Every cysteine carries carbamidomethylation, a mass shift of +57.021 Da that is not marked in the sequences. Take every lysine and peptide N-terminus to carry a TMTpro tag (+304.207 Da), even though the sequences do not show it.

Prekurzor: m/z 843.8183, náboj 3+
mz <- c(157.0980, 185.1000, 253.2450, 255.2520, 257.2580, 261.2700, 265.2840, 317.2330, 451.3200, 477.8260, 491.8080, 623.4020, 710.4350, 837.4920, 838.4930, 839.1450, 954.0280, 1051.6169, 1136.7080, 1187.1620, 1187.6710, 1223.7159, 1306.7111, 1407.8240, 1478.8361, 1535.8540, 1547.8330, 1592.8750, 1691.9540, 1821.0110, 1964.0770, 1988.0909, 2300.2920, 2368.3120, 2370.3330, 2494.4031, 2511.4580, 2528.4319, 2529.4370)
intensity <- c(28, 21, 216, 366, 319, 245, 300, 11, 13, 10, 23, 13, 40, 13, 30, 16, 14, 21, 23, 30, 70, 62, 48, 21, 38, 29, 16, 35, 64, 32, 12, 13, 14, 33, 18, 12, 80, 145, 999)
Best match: KTGSPGSPSAGGVQSTAK
Assignment confidence: 0.90
Mods: only the fixed ones | Error: -1.9 ppm | Explained intensity: 43% | Bonds covered: 11 of 17 | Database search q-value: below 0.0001 | Precursor neutral mass: 2528.433 Da
Peak labels: 451.3200: y1, 491.8080: b4(2+), 623.4020: y3, 710.4350: y4, 837.4920: b13-H2O(2+), 838.4930: y5, 954.0280: b15(2+), 1051.6169: y8, 1136.7080: b6, 1223.7159: b7, 1306.7111: y11, 1407.8240: b9, 1478.8361: b10, 1535.8540: b11, 1547.8330: y14, 1592.8750: b12, 1691.9540: b13, 2529.4370: prec

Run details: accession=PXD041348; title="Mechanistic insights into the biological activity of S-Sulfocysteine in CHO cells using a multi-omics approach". Organism of origin: Cricetulus griseus. Conditions of this sample: run type: fraction series; strain: CHO-K1 GS; material: cells; extract: tryptic peptides, high pH reversed-phase fraction; fraction: fraction 4. Protease: trypsin. Measurements were performed with timsTOF Pro as the instrument.